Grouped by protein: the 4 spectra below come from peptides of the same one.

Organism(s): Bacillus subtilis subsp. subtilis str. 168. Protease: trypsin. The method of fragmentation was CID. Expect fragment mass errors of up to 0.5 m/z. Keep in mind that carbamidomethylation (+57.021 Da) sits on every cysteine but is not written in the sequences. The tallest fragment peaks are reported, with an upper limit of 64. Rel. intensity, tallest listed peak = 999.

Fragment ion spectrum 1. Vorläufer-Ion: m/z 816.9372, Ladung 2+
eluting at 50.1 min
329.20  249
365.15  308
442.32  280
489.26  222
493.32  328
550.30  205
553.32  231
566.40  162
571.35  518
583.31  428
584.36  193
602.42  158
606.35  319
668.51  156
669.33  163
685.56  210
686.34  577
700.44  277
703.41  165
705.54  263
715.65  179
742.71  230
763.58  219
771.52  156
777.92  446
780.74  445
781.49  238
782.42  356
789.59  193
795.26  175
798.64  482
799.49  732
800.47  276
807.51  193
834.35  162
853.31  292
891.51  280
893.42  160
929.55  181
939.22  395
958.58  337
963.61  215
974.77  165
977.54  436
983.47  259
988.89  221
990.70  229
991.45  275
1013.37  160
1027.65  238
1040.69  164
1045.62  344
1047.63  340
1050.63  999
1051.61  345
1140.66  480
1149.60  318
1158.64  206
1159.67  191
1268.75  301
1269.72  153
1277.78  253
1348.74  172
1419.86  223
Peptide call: NVAAQVSEEVLQFAK (99%)
Marked peaks: 365.15 -> y_3; 493.32 -> y_4; 606.35 -> y_5; 705.54 -> y_6; 963.61 -> y_8; 1050.63 -> y_9; 1149.60 -> y_10; 1277.78 -> y_11; 1348.74 -> y_12; 1419.86 -> y_13; 583.31 -> b_6; 799.49 -> b_8; 1027.65 -> b_10; 1140.66 -> b_11; 1268.75 -> b_12; 781.49 -> b_8-H2O; 782.42 -> b_8-NH3; 566.40 -> b_6-NH3 or y_10-H2O 2+; 584.36 -> b_6 13C; 800.47 -> b_8 13C; 1051.61 -> y_9 13C; 1269.72 -> b_12 13C

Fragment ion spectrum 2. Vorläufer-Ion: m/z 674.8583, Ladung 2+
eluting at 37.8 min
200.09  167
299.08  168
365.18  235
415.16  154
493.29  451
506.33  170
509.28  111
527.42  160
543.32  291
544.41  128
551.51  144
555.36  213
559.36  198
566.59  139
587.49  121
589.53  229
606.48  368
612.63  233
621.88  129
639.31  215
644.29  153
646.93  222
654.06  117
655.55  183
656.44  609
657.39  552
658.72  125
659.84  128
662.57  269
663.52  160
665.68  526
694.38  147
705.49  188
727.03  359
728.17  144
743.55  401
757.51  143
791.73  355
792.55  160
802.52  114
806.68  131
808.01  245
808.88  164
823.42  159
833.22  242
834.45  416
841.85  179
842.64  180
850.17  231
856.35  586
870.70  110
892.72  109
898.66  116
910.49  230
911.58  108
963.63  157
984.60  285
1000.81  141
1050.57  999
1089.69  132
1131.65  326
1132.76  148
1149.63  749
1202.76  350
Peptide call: AQVSEEVLQFAK (99%)
Marked peaks: 365.18 -> y_3; 493.29 -> y_4; 606.48 -> y_5; 705.49 -> y_6; 834.45 -> y_7; 963.63 -> y_8; 1050.57 -> y_9; 1149.63 -> y_10; 639.31 -> y_11 2+; 200.09 -> b_2; 299.08 -> b_3; 644.29 -> b_6; 743.55 -> b_7; 856.35 -> b_8; 984.60 -> b_9; 1131.65 -> b_10; 1202.76 -> b_11; 665.68 -> precursor-H2O 2+; 1132.76 -> b_10 13C

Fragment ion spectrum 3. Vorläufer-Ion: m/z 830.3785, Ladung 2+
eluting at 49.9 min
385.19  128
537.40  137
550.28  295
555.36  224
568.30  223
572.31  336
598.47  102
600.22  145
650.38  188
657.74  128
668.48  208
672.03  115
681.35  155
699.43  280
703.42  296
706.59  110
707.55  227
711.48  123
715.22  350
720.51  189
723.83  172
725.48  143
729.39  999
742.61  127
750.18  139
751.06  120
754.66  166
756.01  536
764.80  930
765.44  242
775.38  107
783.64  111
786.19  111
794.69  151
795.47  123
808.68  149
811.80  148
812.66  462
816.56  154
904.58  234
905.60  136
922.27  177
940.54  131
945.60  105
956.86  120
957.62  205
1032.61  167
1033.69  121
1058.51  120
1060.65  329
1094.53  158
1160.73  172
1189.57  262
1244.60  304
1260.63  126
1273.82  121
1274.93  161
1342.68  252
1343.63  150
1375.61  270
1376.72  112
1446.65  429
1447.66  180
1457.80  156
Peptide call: NVADAEDELHTFDAL (99%)
Marked peaks: 703.42 -> y_6; 816.56 -> y_7; 945.60 -> y_8; 1060.65 -> y_9; 1189.57 -> y_10; 1260.63 -> y_11; 1375.61 -> y_12; 1446.65 -> y_13; 723.83 -> y_13 2+; 600.22 -> b_6; 715.22 -> b_7; 1094.53 -> b_10; 598.47 -> b_11 2+; 1342.68 -> b_12; 672.03 -> b_12 2+; 1457.80 -> b_13; 729.39 -> b_13 2+; 572.31 -> a_6; 1343.63 -> b_12 13C; 1376.72 -> y_12 13C; 1447.66 -> y_13 13C

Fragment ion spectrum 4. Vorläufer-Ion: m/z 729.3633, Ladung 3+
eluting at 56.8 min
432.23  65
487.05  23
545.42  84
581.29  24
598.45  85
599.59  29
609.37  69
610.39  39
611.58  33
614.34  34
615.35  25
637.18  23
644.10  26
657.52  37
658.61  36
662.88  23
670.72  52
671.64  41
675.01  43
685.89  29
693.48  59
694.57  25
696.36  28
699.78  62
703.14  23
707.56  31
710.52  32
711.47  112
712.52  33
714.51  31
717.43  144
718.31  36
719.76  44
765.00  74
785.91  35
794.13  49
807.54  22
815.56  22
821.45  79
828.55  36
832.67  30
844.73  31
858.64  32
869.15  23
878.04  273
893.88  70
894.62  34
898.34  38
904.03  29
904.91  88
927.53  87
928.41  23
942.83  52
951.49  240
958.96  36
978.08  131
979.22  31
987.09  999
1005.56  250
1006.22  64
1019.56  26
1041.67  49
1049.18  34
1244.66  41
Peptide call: NVADAEDELHTFDALLVRSA (99%)
Marked peaks: 432.23 -> y_4; 545.42 -> y_5; 951.49 -> y_17 2+; 987.09 -> y_18 2+; 598.45 -> b_11 2+; 821.45 -> b_15 2+; 878.04 -> b_16 2+; 927.53 -> b_17 2+; 1005.56 -> b_18 2+; 711.47 -> y_7-H2O; 978.08 -> y_18-H2O 2+

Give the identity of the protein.
D-3-phosphoglycerate dehydrogenase (serA, P35136).

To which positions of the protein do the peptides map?
NVADAEDELHTFDAL (30-44), NVADAEDELHTFDALLVRSA (30-49), NVAAQVSEEVLQFAK (287-301), AQVSEEVLQFAK (290-301).

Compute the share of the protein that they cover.
Of the 525 residues in the protein, the peptides cover 35, or 7%.